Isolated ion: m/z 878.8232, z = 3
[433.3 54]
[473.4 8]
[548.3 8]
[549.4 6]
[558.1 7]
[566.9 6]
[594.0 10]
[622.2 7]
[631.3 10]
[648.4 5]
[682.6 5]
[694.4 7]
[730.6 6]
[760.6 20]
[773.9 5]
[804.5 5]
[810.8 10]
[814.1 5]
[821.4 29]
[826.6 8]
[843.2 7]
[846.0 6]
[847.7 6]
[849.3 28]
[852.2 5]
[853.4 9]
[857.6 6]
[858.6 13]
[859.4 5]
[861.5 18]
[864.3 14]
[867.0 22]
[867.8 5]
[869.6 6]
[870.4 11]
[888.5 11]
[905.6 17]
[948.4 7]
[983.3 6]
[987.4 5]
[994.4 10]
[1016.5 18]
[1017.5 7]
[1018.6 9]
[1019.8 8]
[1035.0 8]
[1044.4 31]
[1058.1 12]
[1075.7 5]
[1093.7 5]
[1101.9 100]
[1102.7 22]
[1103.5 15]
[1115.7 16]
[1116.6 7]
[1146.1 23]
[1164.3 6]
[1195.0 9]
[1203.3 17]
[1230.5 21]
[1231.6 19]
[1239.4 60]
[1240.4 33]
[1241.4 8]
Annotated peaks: 433.3 -> y2 +GK(+229.16); 548.3 -> y3 +D; 905.6 -> y4 +K(+229.16); 1018.6 -> y5 +L; 760.6 -> y10^2+; 1146.1 -> y18^2+; 631.3 -> b4; 888.5 -> b6 +QE; 1016.5 -> b8 +GA; 1115.7 -> b9 +V; 594.0 -> b10^2+ +A; 1044.4 -> b16^2+; 1101.9 -> b17^2+ +D; 870.4 -> b6-H2O; 1017.5 -> b8 M+1; 1116.6 -> b9 M+1
Candidates, best first:
1. (+229.16)-DGTQQEGAVASTELLK(+229.16)DGK(+229.16) | 99%
PTMs: a TMT 6/10/11-plex tag on the N-terminus, a TMT 6/10/11-plex tag on K16 and a TMT 6/10/11-plex tag on K19
Formula: C104[13C]12H195N26[15N]3O39
Monoisotopic mass: 2633.4481 Da
Mass error: -0.1 ppm
Matched intensity: 39%
Backbone bonds with an ion: 10 of 18
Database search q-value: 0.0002
Source protein: Kin of IRRE-like protein 1 (KIRREL1, Q96J84)
Neutral mass: 2633.448 Da
Order taken from the database: G2-Q4, Q5-E6, G7-A8, S11-L14, G18-K19

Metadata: Derived from Homo sapiens. On-bead tryptic digestion of proximity-labeled proteins, TMT 11-plex labeling, high-pH reversed-phase fractionation into eight fractions; nanoLC C18 50 cm, Orbitrap Fusion with multinotch SPS-MS3 quantitation. enzyme=trypsin. Fragmentation by CID; spectra measured on Orbitrap Fusion. Low-resolution MS/MS; allow 0.5 m/z on fragment masses.